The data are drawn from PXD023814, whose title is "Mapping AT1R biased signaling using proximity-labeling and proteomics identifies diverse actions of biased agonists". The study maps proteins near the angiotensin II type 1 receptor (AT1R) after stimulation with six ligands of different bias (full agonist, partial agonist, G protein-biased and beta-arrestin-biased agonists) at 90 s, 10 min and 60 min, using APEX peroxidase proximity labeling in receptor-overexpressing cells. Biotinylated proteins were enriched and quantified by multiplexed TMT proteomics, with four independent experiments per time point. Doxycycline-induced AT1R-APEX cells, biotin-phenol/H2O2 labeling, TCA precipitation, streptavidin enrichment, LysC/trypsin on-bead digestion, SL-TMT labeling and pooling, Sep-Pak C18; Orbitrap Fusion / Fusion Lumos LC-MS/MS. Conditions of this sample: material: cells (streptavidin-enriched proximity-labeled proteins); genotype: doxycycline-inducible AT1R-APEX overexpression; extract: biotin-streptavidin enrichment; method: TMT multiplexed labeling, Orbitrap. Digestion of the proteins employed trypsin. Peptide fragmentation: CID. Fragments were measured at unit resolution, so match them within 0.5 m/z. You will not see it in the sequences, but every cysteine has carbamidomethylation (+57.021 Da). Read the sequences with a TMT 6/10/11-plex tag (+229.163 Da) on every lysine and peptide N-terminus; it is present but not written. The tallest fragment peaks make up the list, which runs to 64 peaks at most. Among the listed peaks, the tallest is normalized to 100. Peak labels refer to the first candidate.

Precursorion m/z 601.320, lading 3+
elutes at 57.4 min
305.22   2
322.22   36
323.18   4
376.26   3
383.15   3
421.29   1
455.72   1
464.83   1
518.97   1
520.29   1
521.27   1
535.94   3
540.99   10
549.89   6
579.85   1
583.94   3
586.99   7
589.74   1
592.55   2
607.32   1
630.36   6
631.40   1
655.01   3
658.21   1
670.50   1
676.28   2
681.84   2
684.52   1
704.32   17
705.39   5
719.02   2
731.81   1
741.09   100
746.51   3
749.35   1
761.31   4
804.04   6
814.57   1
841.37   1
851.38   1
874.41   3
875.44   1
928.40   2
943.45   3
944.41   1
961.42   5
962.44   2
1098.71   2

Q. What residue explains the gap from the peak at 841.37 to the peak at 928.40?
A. The spacing of 87.03 matches serine (S), whose residue mass is 87.03.

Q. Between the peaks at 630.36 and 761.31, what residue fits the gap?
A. For a gap of 130.95, the match is methionine (M), with residue mass 131.04.

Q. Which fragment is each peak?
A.
322.22  y2
704.32  y6
841.37  y7
928.40  y8
586.99  y10^2
630.36  b4
761.31  b5
874.41  b6
961.42  b7
549.89  b8^2
655.01  b10^2
741.09  b12^2
943.45  b7-H2O
540.99  b8-H2O^2
631.40  b4 isotope
705.39  y6 isotope
875.44  b6 isotope
944.41  b7-H2O isotope
962.44  b7 isotope

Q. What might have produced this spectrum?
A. LTADMISHPLGDFR 0.99